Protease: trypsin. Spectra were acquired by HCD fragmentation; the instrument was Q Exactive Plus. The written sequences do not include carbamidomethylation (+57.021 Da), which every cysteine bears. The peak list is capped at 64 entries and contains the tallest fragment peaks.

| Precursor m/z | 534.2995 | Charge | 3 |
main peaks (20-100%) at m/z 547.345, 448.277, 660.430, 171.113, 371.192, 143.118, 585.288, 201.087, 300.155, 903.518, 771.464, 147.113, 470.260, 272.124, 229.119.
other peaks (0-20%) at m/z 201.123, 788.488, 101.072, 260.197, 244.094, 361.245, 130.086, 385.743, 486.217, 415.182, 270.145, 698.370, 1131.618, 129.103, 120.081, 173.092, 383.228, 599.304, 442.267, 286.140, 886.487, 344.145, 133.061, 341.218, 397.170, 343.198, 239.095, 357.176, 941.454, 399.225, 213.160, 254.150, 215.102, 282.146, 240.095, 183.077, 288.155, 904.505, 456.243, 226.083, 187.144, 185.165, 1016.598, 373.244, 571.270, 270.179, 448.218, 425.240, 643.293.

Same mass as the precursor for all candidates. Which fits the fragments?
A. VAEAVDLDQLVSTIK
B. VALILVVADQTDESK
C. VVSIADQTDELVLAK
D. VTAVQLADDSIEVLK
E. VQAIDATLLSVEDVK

VAEAVDLDQLVSTIK, candidate A. How many b and y ions match? 17 for A, 2 for B, 1 for C, 3 for D and 1 for E.

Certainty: 99%
Explained peaks: y_5 (547.345) | y_4 (448.277) | y_6 (660.430) | b_2 (171.113) | b_4 (371.192) | a_2 (143.118) | b_6 (585.288) | AE internal (201.087) | b_3 (300.155) | y_8 (903.518) | y_7-NH3 (771.464) | y_1 (147.113) | b_5 (470.260) | AEA internal (272.124) | DL internal (229.119) | DL-CO internal (201.123) | y_7 (788.488) | imm. Q (101.072) | y_2 (260.197) | DQ internal (244.094) | y_3 (361.245) | y_1-NH3 (130.086) | y_7-H2O 2+ (385.743) | EAVD internal (415.182) | VST-H2O internal (270.145) | b_7 (698.370) | y_10 (1131.618) | y_1-H2O (129.103) | AE-CO internal (173.092) | a_5 (442.267) | AVD internal (286.140) | y_8-NH3 (886.487) | DLD internal (344.145) | QLV internal (341.218) | a_4 (343.198) | LDQ internal (357.176) | b_9 (941.454) | AVDL internal (399.225) | LV internal (213.160) | VD internal (215.102) | b_3-H2O (282.146) | AE-H2O internal (183.077) | VST internal (288.155) | DQLV internal (456.243) | LV-CO internal (185.165) | y_9 (1016.598)